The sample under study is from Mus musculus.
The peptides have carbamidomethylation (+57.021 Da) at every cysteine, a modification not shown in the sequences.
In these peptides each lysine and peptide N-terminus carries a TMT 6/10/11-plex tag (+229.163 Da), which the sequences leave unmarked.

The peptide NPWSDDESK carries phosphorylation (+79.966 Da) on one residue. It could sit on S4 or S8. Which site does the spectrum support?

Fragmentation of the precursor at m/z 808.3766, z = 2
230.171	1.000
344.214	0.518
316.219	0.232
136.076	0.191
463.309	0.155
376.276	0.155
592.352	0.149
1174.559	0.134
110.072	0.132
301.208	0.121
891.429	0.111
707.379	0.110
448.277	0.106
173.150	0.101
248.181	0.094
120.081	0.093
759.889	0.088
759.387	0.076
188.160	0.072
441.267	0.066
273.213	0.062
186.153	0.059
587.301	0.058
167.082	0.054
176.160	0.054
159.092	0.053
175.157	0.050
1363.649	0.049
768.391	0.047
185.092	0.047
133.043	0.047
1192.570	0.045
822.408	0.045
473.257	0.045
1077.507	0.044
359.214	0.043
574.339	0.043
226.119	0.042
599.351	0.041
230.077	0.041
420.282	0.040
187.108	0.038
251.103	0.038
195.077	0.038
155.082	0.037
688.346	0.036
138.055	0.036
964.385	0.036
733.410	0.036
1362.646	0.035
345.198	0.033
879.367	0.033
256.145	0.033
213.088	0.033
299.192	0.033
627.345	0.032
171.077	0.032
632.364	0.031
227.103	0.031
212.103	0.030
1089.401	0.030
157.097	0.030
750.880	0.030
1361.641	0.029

On the basis of y2 at 463.309, y3 at 592.352 and y4 at 707.379, the site that fits is S4, not S8. The modification is located at S4, i.e. NPWS(+79.97)DDESK.

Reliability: very strong
Peak identities: y1 at 376.276, y2 at 463.309, y3 at 592.352, y4 at 707.379, y5 at 822.408, b1 at 344.214, b2 at 441.267, b3 at 627.345, y3-H2O at 574.339, y6-H3PO4 at 891.429, y7-H3PO4 at 1077.507, y8-H3PO4 at 1174.559, a1 at 316.219, a3 at 599.351, parent-H3PO4 2+ at 759.387, immonium W at 159.092, cleaved tag at 230.171, parent-H3PO4 2+ M+1 at 759.889